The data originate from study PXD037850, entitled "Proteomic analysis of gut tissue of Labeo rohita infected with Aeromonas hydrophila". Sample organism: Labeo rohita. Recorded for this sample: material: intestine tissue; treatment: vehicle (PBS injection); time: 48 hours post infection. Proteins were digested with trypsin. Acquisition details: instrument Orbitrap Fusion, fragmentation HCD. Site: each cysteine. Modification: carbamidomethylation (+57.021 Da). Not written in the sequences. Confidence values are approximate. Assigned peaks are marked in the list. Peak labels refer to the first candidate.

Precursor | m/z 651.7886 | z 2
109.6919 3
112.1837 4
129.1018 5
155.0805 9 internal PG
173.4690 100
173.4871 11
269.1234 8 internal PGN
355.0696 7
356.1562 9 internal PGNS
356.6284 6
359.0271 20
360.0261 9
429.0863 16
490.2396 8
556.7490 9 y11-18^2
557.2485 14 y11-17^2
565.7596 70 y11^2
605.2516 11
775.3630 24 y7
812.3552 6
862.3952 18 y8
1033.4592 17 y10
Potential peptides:
1. GDPGNSGIDNNSR | very likely
Precursor mass error: +2.3 ppm | Intensity explained: 46% | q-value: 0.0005 | Species: Labeo rohita